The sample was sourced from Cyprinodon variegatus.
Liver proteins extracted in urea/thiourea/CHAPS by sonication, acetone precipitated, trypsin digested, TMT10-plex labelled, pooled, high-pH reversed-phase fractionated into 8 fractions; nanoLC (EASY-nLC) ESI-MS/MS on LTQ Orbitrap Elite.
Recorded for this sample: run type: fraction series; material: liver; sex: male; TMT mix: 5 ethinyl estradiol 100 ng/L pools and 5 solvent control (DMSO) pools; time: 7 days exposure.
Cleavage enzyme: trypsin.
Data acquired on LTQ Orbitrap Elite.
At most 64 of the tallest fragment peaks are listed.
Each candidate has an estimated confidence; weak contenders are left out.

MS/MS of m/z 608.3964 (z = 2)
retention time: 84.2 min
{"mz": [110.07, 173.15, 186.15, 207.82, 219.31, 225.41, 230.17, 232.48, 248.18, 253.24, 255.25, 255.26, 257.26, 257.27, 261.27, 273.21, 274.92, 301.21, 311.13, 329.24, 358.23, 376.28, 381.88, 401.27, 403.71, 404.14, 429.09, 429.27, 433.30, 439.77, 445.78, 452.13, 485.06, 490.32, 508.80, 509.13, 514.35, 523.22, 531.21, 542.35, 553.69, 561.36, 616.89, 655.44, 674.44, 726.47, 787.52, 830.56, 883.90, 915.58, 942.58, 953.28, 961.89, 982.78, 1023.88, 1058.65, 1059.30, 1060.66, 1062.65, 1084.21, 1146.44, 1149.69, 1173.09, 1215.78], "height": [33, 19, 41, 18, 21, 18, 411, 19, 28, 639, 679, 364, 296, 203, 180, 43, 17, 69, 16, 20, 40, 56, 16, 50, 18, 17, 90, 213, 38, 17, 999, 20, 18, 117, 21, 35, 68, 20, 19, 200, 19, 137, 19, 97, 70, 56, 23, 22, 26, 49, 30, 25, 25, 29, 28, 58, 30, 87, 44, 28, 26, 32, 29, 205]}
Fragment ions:
- cleaved tag, 230.17
- a1, 273.21
- b1, 301.21
- b2, 358.23
- y1, 376.28
- a3, 401.27
- b3, 429.27
- y2, 433.30
- y3, 490.32
- a4, 514.35
- b4, 542.35
- y4, 561.36
- b5, 655.44
- y5, 674.44
- b6, 726.47
- y6, 787.52
- y8, 915.58
- precursor, 1215.78
Sequence: (+229.16)-AGAIIAGGK(+229.16)
Estimated probability: 99%
PTMs: a TMT 6/10/11-plex tag on the N-terminus and a TMT 6/10/11-plex tag on K9 | Formula: C49[13C]8H100N12[15N]2O14 | Theoretical neutral mass: 1214.7753 Da | Error: +2.5 ppm | Matched intensity: 30% | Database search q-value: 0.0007 | Residues the ladder does not order: none